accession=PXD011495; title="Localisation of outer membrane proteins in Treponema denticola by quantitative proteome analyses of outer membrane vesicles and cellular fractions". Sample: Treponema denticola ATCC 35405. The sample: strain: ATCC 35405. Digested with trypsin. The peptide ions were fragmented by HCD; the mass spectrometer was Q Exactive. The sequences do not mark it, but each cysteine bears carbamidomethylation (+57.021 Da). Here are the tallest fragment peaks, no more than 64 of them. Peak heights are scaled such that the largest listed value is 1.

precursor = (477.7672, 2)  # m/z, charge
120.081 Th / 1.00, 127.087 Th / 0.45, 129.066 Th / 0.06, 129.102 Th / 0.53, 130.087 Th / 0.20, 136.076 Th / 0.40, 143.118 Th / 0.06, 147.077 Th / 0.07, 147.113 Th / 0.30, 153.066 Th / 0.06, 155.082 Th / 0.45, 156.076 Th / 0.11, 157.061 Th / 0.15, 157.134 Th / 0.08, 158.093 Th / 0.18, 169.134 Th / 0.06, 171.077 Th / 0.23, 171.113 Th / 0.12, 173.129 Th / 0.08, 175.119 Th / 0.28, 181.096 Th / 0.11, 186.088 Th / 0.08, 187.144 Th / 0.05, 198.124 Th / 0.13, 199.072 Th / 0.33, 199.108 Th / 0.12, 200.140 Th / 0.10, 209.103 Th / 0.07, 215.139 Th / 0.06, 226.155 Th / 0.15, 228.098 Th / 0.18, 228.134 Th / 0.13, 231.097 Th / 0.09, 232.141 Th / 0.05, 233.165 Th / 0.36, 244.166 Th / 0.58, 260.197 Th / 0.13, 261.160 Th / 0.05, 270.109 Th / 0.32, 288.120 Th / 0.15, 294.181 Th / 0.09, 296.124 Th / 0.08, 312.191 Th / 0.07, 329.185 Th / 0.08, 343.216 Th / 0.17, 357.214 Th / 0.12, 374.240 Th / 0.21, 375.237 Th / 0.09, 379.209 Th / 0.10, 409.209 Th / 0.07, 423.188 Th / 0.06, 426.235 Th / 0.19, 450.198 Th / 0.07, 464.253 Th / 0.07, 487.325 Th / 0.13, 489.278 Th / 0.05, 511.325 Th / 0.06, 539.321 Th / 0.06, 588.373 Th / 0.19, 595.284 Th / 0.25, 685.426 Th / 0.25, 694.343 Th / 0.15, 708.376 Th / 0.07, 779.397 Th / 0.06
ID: [+26.0157]-AGDPTINLK [strong]
Calculated monoisotopic mass: 953.5182 Da | Precursor mass error: +1.7 ppm | Intensity explained: 42% | Bond coverage: 7 of 8 | Organism: Treponema denticola
Peak annotations: 244.166 (y4^2); 129.102 (y1-H2O); 127.087 (a2); 155.082 (b2); 270.109 (b3); 147.113 (y1); 685.426 (y6); 374.240 (y3); 130.087 (y1-NH3); 426.235 (int. PTIN); 588.373 (y5); 343.216 (y6^2); 487.325 (y4); 260.197 (y2); 357.214 (y3-NH3); 294.181 (int. PTI-H2O); 329.185 (int. TIN); 450.198 (b5-H2O); 312.191 (int. PTI); 539.321 (int. PTINL)